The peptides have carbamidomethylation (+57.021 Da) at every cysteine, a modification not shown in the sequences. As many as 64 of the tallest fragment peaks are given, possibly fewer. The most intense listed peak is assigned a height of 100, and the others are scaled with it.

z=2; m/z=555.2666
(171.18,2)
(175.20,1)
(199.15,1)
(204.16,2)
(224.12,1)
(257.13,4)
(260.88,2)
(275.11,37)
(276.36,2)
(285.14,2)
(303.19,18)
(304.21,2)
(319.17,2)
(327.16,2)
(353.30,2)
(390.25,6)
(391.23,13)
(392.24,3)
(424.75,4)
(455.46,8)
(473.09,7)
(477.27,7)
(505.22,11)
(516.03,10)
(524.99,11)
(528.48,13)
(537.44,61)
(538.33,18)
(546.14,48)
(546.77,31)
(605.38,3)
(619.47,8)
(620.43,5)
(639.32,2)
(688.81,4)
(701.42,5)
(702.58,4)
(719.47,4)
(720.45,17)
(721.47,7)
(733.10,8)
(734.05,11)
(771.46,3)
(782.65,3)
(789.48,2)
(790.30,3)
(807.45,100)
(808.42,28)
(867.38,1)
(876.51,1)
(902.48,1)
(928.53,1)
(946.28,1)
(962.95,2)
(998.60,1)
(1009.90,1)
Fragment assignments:
- 391.23: y3 +PFK
- 505.22: y4 +N
- 619.47: y5 +N
- 720.45: y6 +T
- 807.45: y7 +S
- 303.19: b2 +(+26)-EF
- 390.25: b3 +S
- 605.38: b5 +TN
- 719.47: b6 +N
- 276.36: y2-18
- 789.48: y7-18
- 285.14: b2-18
- 701.42: b6-18
- 275.11: a2
- 546.14: parent-18(2+)
- 392.24: y3 iso1
- 721.47: y6 iso1
- 808.42: y7 iso1
Proposed sequence: (+26)-EFSTNNPFK (confidence 0.80)

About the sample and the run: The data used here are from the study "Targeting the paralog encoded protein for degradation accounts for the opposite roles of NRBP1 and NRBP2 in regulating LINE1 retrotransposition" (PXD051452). Sample organism: Homo sapiens. Sample details: strain: MCF-7; material: cells; extract: immunoprecipitate, in-gel trypsin digest. The digestion used trypsin. Fragments were measured at unit resolution, so match them within 0.5 m/z.